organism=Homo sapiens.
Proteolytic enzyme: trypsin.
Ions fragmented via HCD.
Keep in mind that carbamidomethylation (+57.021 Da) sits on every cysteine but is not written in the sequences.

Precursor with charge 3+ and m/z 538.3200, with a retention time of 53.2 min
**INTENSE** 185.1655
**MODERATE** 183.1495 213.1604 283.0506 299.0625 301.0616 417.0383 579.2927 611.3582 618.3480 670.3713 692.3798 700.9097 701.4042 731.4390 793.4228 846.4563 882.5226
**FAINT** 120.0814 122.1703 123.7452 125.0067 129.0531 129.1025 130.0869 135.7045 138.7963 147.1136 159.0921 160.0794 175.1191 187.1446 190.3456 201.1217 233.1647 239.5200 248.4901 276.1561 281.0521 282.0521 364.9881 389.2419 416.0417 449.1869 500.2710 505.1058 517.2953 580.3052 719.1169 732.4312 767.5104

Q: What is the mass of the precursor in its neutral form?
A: That works out to 1611.938 Da: (m/z − 1.00728) × 3.

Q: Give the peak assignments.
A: 147.1136 [y1 +K], 276.1561 [y2 +E], 389.2419 [y3 +L], 517.2953 [y4 +Q], 618.3480 [y5 +T], 731.4390 [y6 +I], 846.4563 [y7 +D], 700.9097 [y11++], 213.1604 [b2 +LV], 882.5226 [b7], 129.1025 [y1-H2O], 130.0869 [y1-NH3], 500.2710 [y4-NH3], 692.3798 [y11-NH3++], 233.1647 [b4-NH3++], 185.1655 [a2], 159.0921 [imm(W)]

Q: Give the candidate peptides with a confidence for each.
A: LVIRWVDITQLEK (confidence 99%)